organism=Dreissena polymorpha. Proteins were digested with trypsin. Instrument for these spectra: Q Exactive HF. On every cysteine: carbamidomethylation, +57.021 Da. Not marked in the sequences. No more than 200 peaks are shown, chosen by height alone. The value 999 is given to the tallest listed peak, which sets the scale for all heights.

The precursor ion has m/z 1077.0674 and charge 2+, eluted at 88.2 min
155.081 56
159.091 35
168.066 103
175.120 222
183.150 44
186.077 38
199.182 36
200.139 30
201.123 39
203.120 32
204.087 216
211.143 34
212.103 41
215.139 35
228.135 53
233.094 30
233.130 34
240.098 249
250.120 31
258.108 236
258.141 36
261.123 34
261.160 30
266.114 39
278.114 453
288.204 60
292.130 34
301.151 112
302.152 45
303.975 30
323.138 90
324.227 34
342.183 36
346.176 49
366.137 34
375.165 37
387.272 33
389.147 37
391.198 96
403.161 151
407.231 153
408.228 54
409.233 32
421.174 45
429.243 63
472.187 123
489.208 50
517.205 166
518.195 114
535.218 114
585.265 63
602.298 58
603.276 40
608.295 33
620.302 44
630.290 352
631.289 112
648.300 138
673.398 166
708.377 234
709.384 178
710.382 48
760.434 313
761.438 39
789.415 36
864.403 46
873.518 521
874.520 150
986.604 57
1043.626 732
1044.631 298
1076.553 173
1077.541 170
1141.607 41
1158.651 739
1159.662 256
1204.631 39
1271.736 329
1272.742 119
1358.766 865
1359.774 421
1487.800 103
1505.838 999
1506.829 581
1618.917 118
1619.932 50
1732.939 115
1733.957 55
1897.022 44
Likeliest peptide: EQYNIFSIDGILSGQTVIR
Probability: 99%
Modified residues: none | Elemental formula: C96H153N25O31 | Theoretical neutral mass: 2152.1164 Da | Precursor error: +1.8 ppm | Share of listed intensity explained: 74% | Bond coverage: 15 of 18 | Order taken from the database: E1-Q2, G14-T16
Fragment assignments: 175.120 y1; 200.139 internal NI-CO; 201.123 internal SI; 228.135 internal NI; 240.098 b2-H2O; 250.120 internal YN-CO; 258.108 b2; 261.160 internal IF; 278.114 internal YN; 288.204 y2; 292.130 internal QY; 387.272 y3; 391.198 internal YNI; 403.161 b3-H2O; 421.174 b3; 517.205 b4-H2O; 518.195 b4-NH3; 535.218 b4; 620.302 a5; 630.290 b5-H2O; 631.289 b5-H2O M+1; 648.300 b5; 673.398 y6; 760.434 y7; 761.438 y7 M+1; 873.518 y8; 874.520 y8 M+1; 986.604 y9; 1043.626 y10; 1044.631 y10 M+1; 1158.651 y11; 1159.662 y11 M+1; 1271.736 y12; 1272.742 y12 M+1; 1358.766 y13; 1359.774 y13 M+1; 1505.838 y14; 1506.829 y14 M+1; 1618.917 y15; 1619.932 y15 M+1